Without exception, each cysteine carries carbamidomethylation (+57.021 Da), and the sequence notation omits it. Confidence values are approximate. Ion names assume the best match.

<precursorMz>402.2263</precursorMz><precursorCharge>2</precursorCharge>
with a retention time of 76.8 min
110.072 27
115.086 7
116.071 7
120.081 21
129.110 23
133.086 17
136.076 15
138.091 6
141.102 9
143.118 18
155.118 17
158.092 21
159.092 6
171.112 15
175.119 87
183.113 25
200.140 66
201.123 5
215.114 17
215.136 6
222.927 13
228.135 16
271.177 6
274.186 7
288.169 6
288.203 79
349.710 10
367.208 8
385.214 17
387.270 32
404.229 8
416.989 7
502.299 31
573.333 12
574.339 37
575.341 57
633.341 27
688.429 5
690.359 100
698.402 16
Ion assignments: 175.119 y1+ +R; 274.186 y2+ +V; 387.270 y3+ +L; 502.299 y4+ +D; 633.341 y5+ +M; 690.359 y6+ +G; 171.112 b2+ +LG; 158.092 y1-NH3+; 143.118 a2+
Top candidate: LGMDLVR
Confidence in the match: 99%
Elemental formula: C34H62N10O10S; Calculated mass: 802.4371 Da; Mass error: +1.2 ppm; Bonds covered: 6 of 6; Residues the ladder does not order: none

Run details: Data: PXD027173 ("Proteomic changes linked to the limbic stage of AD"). Species: Homo sapiens. Sample conditions: material: brain tissue, entorhinal cortex; clinical group: Alzheimer's disease (Braak stage III-IV); extract: NAS-d3 chemical acetylation, unenriched peptides (global proteome and acetylome). The proteins underwent trypsin digestion. Setup: Q Exactive HF, HCD.